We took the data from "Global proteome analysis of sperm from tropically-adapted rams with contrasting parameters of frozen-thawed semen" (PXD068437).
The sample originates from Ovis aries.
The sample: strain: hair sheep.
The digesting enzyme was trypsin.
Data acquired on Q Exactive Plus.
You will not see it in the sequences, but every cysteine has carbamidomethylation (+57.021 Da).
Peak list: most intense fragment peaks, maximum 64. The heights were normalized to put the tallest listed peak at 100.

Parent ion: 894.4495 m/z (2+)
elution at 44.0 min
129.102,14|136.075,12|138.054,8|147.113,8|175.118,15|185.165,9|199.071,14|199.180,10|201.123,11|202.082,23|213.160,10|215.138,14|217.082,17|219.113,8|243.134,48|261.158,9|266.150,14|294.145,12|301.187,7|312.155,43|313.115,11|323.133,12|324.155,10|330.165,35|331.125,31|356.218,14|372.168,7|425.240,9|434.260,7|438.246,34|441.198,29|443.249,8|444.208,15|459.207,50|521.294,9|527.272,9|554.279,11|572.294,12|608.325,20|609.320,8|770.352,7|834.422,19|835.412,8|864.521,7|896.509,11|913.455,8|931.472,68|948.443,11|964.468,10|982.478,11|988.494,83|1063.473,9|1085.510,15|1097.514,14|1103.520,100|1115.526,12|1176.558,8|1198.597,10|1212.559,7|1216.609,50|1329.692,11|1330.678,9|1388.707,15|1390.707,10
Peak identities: y1 +K = 147.113, y4 +SSL = 434.260, y5 +S = 521.294, y6 +S = 608.325, y8 +PE = 834.422, y9 +P = 931.472, y10 +G = 988.494, y11 +D = 1103.520, y12 +I = 1216.609, y13 +I = 1329.692, b2 +ES = 217.082, b3 +L = 330.165, b4 +E = 459.207, b5 +I = 572.294, y1-H2O = 129.102, y9-H2O = 913.455, y11-H2O = 1085.510, y12-H2O = 1198.597, b2-H2O = 199.071, b3-H2O = 312.155, b4-H2O = 441.198, b5-H2O = 554.279, int. SL = 201.123, int. LE-CO = 215.138, int. LE = 243.134, int. PPE = 324.155, int. LEI = 356.218, int. SLEI = 443.249
Candidates, best first:
- ESLEIIDGPPESSSSLK, 0.99
Modified residues: none
Formula: C76H126N18O31
Calculated monoisotopic mass: 1786.8836 Da
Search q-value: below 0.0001
From protein: CUB domain-containing protein (JEQ12_011725, A0A836CSK9)
Residues: 197-213
Organism: Ovis aries
Neutral mass: 1786.884 Da
Stretches of unproven order: E1-S2, P10-E11, S14-L16